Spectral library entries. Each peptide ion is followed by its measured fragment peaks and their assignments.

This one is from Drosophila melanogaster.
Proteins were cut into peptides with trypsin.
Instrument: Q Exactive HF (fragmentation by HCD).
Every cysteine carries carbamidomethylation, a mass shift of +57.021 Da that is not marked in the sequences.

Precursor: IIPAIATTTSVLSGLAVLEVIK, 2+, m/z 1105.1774
BEGIN PEAKS
169.097 <0.94> <internal-PA>
170.928 <0.14>
199.181 <0.23> <a2>
273.889 <0.14>
274.247 <0.17>
282.181 <1.00> <internal-IPA>
284.997 <0.15>
302.756 <0.29>
351.382 <0.16>
353.220 <0.69> <internal-PAIA>
359.263 <0.14> <y3>
395.265 <0.30> <b4>
466.305 <0.26>
488.310 <0.18> <y4>
537.302 <0.21>
601.391 <0.24> <y5>
638.352 <0.21>
642.584 <0.18>
700.468 <0.20> <y6>
758.630 <0.23>
771.491 <0.18> <y7>
882.522 <0.26> <b9>
941.607 <0.52> <y9>
1028.637 <0.84> <y10>
1089.002 <0.17>
1141.717 <0.92> <y11>
1240.786 <0.21> <y12>
1327.803 <0.60> <y13>
1428.867 <0.59> <y14>
1529.918 <0.30> <y15>
1530.900 <0.22>
1630.957 <0.52> <y16>
1631.933 <0.27>
1701.983 <0.70> <y17>
1777.130 <0.28>
END PEAKS
Assignment confidence: 99%

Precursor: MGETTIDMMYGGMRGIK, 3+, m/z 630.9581
BEGIN PEAKS
130.086 <0.13> <y1-17>
131.081 <0.07>
136.075 <0.15> <imm. Y>
147.112 <0.16> <y1>
158.092 <0.06>
159.076 <0.06>
159.091 <0.16>
169.132 <0.05>
175.119 <0.59>
183.149 <0.79>
185.164 <0.29>
187.105 <0.05>
187.143 <0.16>
189.068 <0.19> <b2>
201.086 <0.06>
211.144 <0.37>
213.086 <0.05>
213.158 <0.19>
215.140 <0.25>
219.469 <0.17>
219.495 <0.50>
226.118 <0.08>
243.136 <0.25>
246.155 <0.07>
260.196 <0.05> <y2>
273.119 <0.08>
288.116 <0.15> <internal-GET>
340.184 <0.24>
353.145 <0.06>
389.210 <0.20>
416.150 <0.04>
535.232 <0.07>
546.284 <0.07>
572.281 <0.07> <y10^2>
661.384 <0.06> <y6>
718.404 <0.33> <y7>
721.311 <0.32>
722.301 <0.07>
736.856 <0.13> <y13^2>
753.371 <0.06>
773.386 <0.06>
776.427 <0.04>
848.483 <0.06>
850.344 <0.22>
860.437 <0.16>
876.501 <0.05>
881.465 <0.34> <y8>
921.390 <0.53>
973.512 <0.06>
1012.503 <0.32> <y9>
1013.524 <0.15>
1032.413 <0.09>
1048.514 <0.05>
1050.433 <1.00>
1143.529 <0.16> <y10>
1163.512 <0.40>
1258.574 <0.29> <y11>
1259.550 <0.22>
1291.638 <0.05>
1338.691 <0.07>
1707.723 <0.06>
1708.156 <0.15>
1708.727 <0.18>
1709.449 <0.07>
END PEAKS
Assignment confidence: 99%

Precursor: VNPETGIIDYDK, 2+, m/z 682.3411
BEGIN PEAKS
110.071 <0.54>
120.081 <1.00>
126.216 <0.08>
129.102 <0.38> <y1-18>
130.086 <0.11> <y1-17>
136.076 <0.98> <imm. Y>
147.112 <0.32> <y1>
154.237 <0.07>
169.097 <0.24>
175.119 <0.19>
186.123 <0.08> <a2>
191.084 <0.07>
193.098 <0.49>
197.092 <0.13> <b2-17>
199.108 <0.38>
214.085 <0.14>
214.118 <0.30> <b2>
225.097 <0.07>
227.102 <0.55>
233.165 <0.49>
234.145 <0.10>
235.120 <0.22>
244.165 <0.25>
245.075 <0.12>
250.118 <0.08>
261.159 <0.33>
262.140 <0.09> <y2>
265.118 <0.11>
283.111 <0.13>
302.772 <0.07>
304.161 <0.08>
341.218 <0.10>
358.160 <0.12>
371.203 <0.26>
418.172 <0.10>
418.239 <0.09>
418.296 <0.09>
425.203 <0.28> <y3>
498.254 <0.10> <internal-PETGI>
540.229 <0.30> <y4>
566.779 <0.27> <y10-18^2>
575.792 <0.43>
576.284 <0.10>
621.294 <0.08>
653.314 <0.30> <y5>
684.349 <0.13>
684.846 <0.23>
726.365 <0.07>
752.387 <0.22>
759.637 <0.12>
768.362 <0.12>
823.417 <0.32> <y7>
883.418 <0.41>
924.463 <0.63> <y8>
954.427 <0.33>
996.505 <0.11>
1004.461 <0.08>
1019.462 <0.07>
1037.457 <0.23>
1053.506 <0.10> <y9>
1054.552 <0.25>
1119.581 <0.07>
1133.553 <0.20>
1150.551 <0.42> <y10>
END PEAKS
Assignment confidence: 99%

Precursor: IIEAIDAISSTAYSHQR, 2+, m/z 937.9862
BEGIN PEAKS
147.113 <0.03>
175.120 <0.08> <y1>
185.128 <0.03> <internal-AI>
199.181 <0.38> <a2>
201.087 <0.09> <internal-EA>
215.139 <0.02> <internal-IE-28>
218.875 <0.12>
218.902 <0.29>
227.176 <0.35> <b2>
243.134 <0.07> <internal-IE>
296.160 <0.03> <internal-IEA-18>
300.157 <0.07> <internal-AID>
303.176 <0.04> <y2>
314.172 <0.23> <internal-IEA>
356.218 <0.26> <b3>
371.192 <0.07> <internal-AIDA>
379.162 <0.08>
399.259 <0.09> <a4>
411.189 <0.04>
427.256 <0.47> <b4>
429.199 <0.07> <internal-EAID>
440.234 <0.08> <y3>
482.222 <0.03>
484.279 <0.03>
500.234 <0.14>
512.343 <0.02> <a5>
524.273 <0.02>
527.267 <0.15> <y4>
540.337 <0.04> <b5>
542.283 <0.04>
559.361 <0.04>
565.245 <0.04>
568.294 <0.02>
585.329 <0.02>
595.310 <0.03>
613.322 <0.21>
655.362 <0.07> <b6>
678.324 <0.03>
690.331 <0.15> <y5>
726.409 <0.17> <b7>
761.374 <0.10> <y6>
762.364 <0.04>
839.491 <0.02> <b8>
862.421 <0.15> <y7>
949.452 <0.30> <y8>
1019.453 <0.06> <y9-17>
1036.481 <1.00> <y9>
1097.493 <0.03>
1131.590 <0.04>
1132.557 <0.03> <y10-17>
1149.568 <0.39> <y10>
1220.609 <0.34> <y11>
1289.669 <0.04>
1317.606 <0.03> <y12-18>
1318.586 <0.05> <y12-17>
1319.646 <0.02>
1335.630 <0.64> <y12>
1448.712 <0.17> <y13>
1449.694 <0.13>
1519.743 <0.11> <y14>
1648.797 <0.13> <y15>
1649.777 <0.08>
1719.022 <0.03>
1719.803 <0.14>
END PEAKS
Assignment confidence: 99%